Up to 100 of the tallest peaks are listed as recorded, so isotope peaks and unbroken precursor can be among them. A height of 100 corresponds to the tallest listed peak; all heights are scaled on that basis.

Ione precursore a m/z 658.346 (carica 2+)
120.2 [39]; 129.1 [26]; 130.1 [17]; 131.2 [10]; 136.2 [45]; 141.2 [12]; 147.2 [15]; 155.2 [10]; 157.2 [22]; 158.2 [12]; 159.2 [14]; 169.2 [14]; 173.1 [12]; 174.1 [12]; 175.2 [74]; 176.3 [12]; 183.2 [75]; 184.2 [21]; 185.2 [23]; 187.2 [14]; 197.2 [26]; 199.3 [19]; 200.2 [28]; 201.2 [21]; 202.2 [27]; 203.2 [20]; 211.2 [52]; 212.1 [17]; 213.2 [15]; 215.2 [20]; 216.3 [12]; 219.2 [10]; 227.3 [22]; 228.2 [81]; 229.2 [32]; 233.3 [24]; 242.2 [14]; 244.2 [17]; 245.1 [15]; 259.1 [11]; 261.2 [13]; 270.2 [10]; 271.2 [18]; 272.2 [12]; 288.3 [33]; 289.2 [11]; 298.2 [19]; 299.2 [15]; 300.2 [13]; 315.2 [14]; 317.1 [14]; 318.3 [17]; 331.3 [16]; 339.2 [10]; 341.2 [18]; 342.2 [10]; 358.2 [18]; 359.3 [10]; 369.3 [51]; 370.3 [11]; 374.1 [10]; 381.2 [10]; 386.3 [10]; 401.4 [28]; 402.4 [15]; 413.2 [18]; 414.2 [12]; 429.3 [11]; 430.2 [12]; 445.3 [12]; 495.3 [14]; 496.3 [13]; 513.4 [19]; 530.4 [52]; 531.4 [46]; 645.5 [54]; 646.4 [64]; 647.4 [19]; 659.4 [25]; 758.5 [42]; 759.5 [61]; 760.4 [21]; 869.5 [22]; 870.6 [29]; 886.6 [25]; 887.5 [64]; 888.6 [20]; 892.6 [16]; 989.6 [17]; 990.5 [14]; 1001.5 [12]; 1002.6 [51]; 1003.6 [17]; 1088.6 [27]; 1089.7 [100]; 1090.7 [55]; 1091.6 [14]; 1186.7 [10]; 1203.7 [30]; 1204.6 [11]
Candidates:
1) LNSDQLDEILR - almost certain
Elemental formula: C55H94N16O21; Theoretical neutral mass: 1314.6779 Da; Matched intensity: 27%; Cleavages seen: 9 of 10; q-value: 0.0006; Source protein: Sodium/potassium-transporting ATPase subunit alpha (LOC411083, A0A7M7IHQ2); Organism: Apis mellifera; Peptide ends: one end was not made by the enzyme; Order taken from the database: L1-N2
Explained peaks: 228.2 (b2) | 175.2 (y1) | 645.5 (y5) | 211.2 (b2-NH3) | 530.4 (y4) | 758.5 (y6) | 288.3 (y2) | 401.4 (y3) | 200.2 (a2) | 1088.6 (y9) | 886.6 (y7) | 157.2 (y1-H2O) | 869.5 (y7-NH3) | 298.2 (b3-NH3) | 513.4 (y4-NH3) | 413.2 (b4-NH3) | 271.2 (y2-NH3) | 315.2 (b3) | 1001.5 (y8) | 430.2 (b4)

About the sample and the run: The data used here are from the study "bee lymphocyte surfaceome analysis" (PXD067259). organism=Apis mellifera. Sample details: material: hemocytes; extract: cell-surface tryptic shaving peptides. Proteins were cut into peptides with trypsin. Peptides were fragmented with HCD and the spectra were recorded on Orbitrap Exploris 240. Fragment tolerance: 0.5 m/z.